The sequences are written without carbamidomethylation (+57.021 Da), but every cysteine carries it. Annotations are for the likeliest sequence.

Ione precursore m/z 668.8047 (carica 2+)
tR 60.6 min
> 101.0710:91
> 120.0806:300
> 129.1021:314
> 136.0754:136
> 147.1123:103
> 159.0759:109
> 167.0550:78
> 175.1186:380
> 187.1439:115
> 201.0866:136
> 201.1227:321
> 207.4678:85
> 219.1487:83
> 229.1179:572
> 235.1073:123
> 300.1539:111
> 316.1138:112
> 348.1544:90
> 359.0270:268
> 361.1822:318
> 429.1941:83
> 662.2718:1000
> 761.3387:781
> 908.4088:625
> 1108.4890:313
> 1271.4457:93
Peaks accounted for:
120.0806  immonium F
175.1186  y1
201.0866  internal-AE
201.1227  a2
229.1179  b2
300.1539  b3
316.1138  internal-DAE
348.1544  internal-AEF
361.1822  y3
429.1941  b4
662.2718  y6
761.3387  y7
908.4088  y8
1108.4890  y10
Proposed sequence: LDAEFVGEDGER
Est. probability: 0.99
Modifications: none
Mass error: +0.4 ppm
Intensity explained: 76%

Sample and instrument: Proteolysis: trypsin. The instrument in this experiment was Q Exactive HF.